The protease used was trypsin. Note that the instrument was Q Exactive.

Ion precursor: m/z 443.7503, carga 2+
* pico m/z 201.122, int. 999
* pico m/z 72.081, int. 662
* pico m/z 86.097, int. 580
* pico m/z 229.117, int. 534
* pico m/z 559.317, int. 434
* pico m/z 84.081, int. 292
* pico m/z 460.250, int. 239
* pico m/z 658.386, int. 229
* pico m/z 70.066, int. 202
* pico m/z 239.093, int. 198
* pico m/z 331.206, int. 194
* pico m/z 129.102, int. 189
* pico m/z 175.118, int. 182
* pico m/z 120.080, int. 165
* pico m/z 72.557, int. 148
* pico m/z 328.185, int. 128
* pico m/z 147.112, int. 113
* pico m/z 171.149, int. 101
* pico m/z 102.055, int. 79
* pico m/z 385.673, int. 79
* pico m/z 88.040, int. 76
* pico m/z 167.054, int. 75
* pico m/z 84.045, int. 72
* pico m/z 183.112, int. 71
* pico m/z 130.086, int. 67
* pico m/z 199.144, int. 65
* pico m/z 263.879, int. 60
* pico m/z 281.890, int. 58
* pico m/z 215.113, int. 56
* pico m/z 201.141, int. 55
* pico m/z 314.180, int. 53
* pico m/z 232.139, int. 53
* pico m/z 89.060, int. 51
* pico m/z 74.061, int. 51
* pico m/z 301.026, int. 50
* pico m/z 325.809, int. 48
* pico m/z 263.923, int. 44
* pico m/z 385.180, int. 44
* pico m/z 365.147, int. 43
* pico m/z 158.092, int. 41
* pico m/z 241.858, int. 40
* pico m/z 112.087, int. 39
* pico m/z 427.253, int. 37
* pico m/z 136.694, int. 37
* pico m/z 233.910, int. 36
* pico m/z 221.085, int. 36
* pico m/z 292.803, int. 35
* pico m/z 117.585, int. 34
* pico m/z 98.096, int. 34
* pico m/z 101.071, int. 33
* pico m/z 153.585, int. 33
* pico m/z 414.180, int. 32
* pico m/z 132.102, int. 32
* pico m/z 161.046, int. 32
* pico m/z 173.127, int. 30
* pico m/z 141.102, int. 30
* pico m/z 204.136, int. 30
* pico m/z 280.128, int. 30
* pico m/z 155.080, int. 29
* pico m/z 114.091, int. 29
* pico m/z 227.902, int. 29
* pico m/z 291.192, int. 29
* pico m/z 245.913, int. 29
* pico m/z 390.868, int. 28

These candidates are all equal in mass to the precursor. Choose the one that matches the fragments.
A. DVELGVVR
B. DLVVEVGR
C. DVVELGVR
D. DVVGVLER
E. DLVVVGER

DLVVEVGR, option B. Matched b and y ions per candidate: 1 for A, 9 for B, 2 for C, 1 for D and 7 for E.

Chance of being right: 99%
Matched peaks: 72.081: imm V | 84.045: imm E-H2O | 86.097: imm L/I | 88.040: a1 | 102.055: imm E | 112.087: imm R-NH3 | 158.092: y1-NH3 | 171.149: internal VV-CO | 175.118: y1 | 199.144: internal VV | 201.122: a2 | 215.113: y2-NH3 | 229.117: b2 | 232.139: y2 | 314.180: y3-NH3 | 328.185: b3 | 331.206: y3 | 427.253: b4 | 460.250: y4 | 559.317: y5 | 658.386: y6